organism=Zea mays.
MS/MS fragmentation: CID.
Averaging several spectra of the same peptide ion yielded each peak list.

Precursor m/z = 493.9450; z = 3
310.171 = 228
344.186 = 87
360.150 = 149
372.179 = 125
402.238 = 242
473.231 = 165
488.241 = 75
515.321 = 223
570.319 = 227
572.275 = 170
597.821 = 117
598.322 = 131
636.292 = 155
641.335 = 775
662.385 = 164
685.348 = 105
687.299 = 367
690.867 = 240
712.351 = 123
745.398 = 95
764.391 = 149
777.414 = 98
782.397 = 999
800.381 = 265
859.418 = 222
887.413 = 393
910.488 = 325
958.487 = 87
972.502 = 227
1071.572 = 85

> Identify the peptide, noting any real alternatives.
VVSGNLKPDFLYK (0.99)

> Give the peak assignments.
310.171  y2+
360.150  internal PDF
372.179  internal SGNL
473.231  internal PDFL
488.241  internal KPDF
570.319  b6+
597.821  y10++
598.322  y10++ 13C
636.292  internal PDFLY
641.335  y11++
685.348  y5+
690.867  y12++
764.391  y6-H2O+
782.397  y6+
910.488  b9+